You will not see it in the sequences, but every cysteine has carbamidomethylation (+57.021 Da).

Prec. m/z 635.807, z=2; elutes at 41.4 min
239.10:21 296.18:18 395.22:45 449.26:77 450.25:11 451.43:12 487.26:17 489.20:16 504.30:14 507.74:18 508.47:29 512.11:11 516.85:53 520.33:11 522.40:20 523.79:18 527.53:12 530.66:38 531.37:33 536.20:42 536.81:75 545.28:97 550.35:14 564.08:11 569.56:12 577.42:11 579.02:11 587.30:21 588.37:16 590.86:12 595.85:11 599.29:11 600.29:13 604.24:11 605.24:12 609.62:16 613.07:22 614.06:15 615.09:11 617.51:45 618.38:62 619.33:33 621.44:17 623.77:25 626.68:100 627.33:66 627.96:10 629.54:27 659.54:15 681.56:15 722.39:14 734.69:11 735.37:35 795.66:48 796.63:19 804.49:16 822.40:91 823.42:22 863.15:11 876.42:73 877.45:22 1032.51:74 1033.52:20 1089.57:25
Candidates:
* SAHVPENSPLGY (prob. 99%)
PTMs: none
Calculated mass: 1269.5990 Da
Intensity explained: 46%
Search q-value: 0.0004
From protein: Protocadherin Fat 4 (FAT4, Q6V0I7)
Location: 2778-2789
Observed mass: 1269.599 Da
Stretches of unproven order: S1-H3, P5-E6, P9-L10
Annotation: 239.10 -> y2, 296.18 -> b3, 395.22 -> b4, 449.26 -> y4, 450.25 -> y4 13C, 516.85 -> b10 2+, 536.20 -> y5, 545.28 -> b11 2+, 621.44 -> b6, 626.68 -> p-H2O 2+, 735.37 -> b7, 822.40 -> b8, 823.42 -> b8 13C, 876.42 -> y8, 877.45 -> y8 13C, 1032.51 -> b10, 1033.52 -> b10 13C, 1089.57 -> b11

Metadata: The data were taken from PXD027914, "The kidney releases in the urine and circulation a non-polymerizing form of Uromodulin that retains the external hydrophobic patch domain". Species sampled: Homo sapiens. Experimental condition: method: Orbitrap Fusion Lumos, chymotrypsin digest, CID. Enzyme used for proteolysis: chymotrypsin. The data were collected using CID fragmentation. Fragment m/z values are accurate only to about 0.5.